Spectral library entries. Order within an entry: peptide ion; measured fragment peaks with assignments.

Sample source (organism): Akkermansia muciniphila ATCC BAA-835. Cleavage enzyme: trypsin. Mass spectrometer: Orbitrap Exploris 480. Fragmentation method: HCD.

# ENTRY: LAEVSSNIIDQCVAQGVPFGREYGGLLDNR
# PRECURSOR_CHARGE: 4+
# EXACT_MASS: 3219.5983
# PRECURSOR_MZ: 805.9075
peak 101.071 I=7.9 imm. Q; peak 102.055 I=6.9 imm. E
peak 120.081 I=14.4 imm. F; peak 129.102 I=29.7
peak 136.076 I=11.8 imm. Y; peak 157.134 I=7.6 a2
peak 175.119 I=8.2 y1; peak 185.128 I=13.4 b2
peak 200.104 I=6.5 int AQ; peak 200.140 I=7.8
peak 233.166 I=10.4; peak 244.094 I=6.7 int DQ
peak 272.172 I=24.2; peak 289.162 I=28.2 y2
peak 314.171 I=14.5 b3; peak 413.241 I=6.9 b4
peak 498.589 I=7.7 y13^3; peak 608.784 I=6.4
peak 632.288 I=6.8; peak 643.803 I=8.5
peak 644.299 I=9.8; peak 660.295 I=9.6
peak 700.351 I=7.6; peak 701.350 I=9.2 b7
peak 719.039 I=6.9; peak 747.379 I=100.0 y13^2
peak 757.362 I=8.5; peak 757.873 I=7.0
peak 761.325 I=7.5; peak 788.360 I=10.0
peak 796.912 I=10.6 y14^2; peak 797.415 I=21.0
peak 814.436 I=18.2 b8; peak 814.880 I=16.8
peak 825.425 I=59.0 y15^2; peak 879.413 I=13.8
peak 880.939 I=10.7 y16-17^2; peak 881.427 I=8.2
peak 889.454 I=33.4 y16^2; peak 898.385 I=18.5
peak 899.371 I=7.0; peak 902.462 I=10.7
peak 907.466 I=9.1 y8; peak 918.500 I=7.6
peak 921.423 I=8.2; peak 924.973 I=56.4 y17^2
peak 927.524 I=7.8 b9; peak 929.929 I=38.8
peak 930.426 I=48.2; peak 974.506 I=20.4 y18^2
peak 986.470 I=15.8; peak 1011.465 I=9.1
peak 1012.489 I=7.4; peak 1014.515 I=6.6
peak 1026.011 I=12.2 y19^2; peak 1090.545 I=13.4
peak 1147.562 I=21.8 y21^2; peak 1152.109 I=8.6
peak 1159.554 I=9.7; peak 1204.594 I=11.0
peak 1215.565 I=23.2; peak 1230.608 I=7.6 b23-17^2
peak 1248.615 I=16.9; peak 1286.600 I=16.6
//
Probability: 99%

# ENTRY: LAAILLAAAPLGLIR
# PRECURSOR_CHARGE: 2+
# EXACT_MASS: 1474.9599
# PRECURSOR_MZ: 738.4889
peak 104.053 I=3.6; peak 110.071 I=6.3
peak 110.519 I=2.7; peak 120.081 I=9.3
peak 129.102 I=18.9; peak 136.076 I=5.8
peak 143.118 I=3.9; peak 147.113 I=3.2
peak 157.134 I=7.0 a2; peak 175.119 I=8.4 y1
peak 185.128 I=19.2 b2; peak 199.181 I=4.1 int IL-28
peak 211.145 I=5.7 int PL; peak 217.134 I=3.5
peak 227.175 I=8.2 int IL; peak 245.129 I=4.7
peak 256.165 I=47.5 b3; peak 298.213 I=11.6 int AIL
peak 324.227 I=6.7; peak 327.204 I=5.1 int LAAA
peak 340.260 I=2.7 int ILL; peak 341.255 I=20.9 a4
peak 358.213 I=5.3; peak 369.189 I=2.8
peak 369.250 I=51.5 b4; peak 411.294 I=8.6 int AILL
peak 437.313 I=8.4; peak 440.287 I=14.3
peak 454.339 I=12.0 a5; peak 461.264 I=3.9
peak 471.298 I=3.4; peak 482.252 I=2.8
peak 482.333 I=33.4 b5; peak 508.347 I=3.8
peak 511.326 I=8.8; peak 525.377 I=3.7
peak 550.395 I=3.5; peak 553.371 I=19.3
peak 582.364 I=3.5; peak 595.416 I=6.6 b6
peak 610.338 I=2.9; peak 624.417 I=10.6
peak 647.336 I=3.8; peak 665.390 I=7.7
peak 666.327 I=3.3; peak 666.454 I=3.4 b7
peak 668.446 I=48.3 y6; peak 695.446 I=3.3
peak 760.420 I=6.3; peak 810.521 I=68.0 y8
peak 828.430 I=5.3; peak 850.445 I=2.8
peak 859.493 I=7.3; peak 873.472 I=2.7
peak 881.333 I=3.2; peak 881.557 I=100.0 y9
peak 921.485 I=4.1; peak 941.514 I=4.4
peak 994.642 I=78.7 y10; peak 1006.556 I=15.6
peak 1107.725 I=55.3 y11; peak 1119.647 I=8.0
peak 1220.807 I=3.7 y12; peak 1232.719 I=5.1
//
Probability: 99%